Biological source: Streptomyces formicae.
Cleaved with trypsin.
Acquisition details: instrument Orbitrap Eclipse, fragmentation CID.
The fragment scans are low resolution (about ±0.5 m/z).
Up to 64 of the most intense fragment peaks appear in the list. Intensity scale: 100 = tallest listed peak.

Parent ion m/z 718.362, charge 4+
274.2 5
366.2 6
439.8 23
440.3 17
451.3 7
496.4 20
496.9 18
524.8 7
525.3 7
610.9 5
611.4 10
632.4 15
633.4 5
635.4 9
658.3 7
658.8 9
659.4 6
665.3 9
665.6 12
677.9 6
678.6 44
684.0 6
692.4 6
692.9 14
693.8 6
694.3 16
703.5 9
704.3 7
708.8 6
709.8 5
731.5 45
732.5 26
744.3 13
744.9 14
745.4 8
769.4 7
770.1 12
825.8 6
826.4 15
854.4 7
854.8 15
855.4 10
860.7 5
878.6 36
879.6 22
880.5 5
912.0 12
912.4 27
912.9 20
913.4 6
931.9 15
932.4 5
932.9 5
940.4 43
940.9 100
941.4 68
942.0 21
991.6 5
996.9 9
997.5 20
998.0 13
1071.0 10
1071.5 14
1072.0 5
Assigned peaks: 274.2 (y2), 658.8 (y11 2+), 826.4 (y14 2+), 854.8 (y15 2+), 912.0 (y16 2+), 940.9 (y17 2+), 996.9 (y18 2+), 665.3 (y18 3+), 632.4 (b3), 731.5 (b4), 878.6 (b5), 991.6 (b6), 769.4 (b12-H2O 2+), 703.5 (a4), 744.3 (y6 or y13 2+), 633.4 (b3 iso1), 732.5 (b4 iso1), 879.6 (b5 iso1)
Match: [+304.2071]-LDVVFIGDGYTAAQQEDFHADVR (99%)
Molecular formula: C122[13C]7H193N31[15N]2O41 | Calculated mass: 2869.4207 Da | Share of listed intensity explained: 37% | Cleavages seen: 9 of 22 | Protein match: Secreted protein (KY5_7878, A0A291QN11) | Taxon: Streptomyces formicae | Residues whose order the peaks leave open: L1-V3, Y10-A12, A13-D21, V22-R23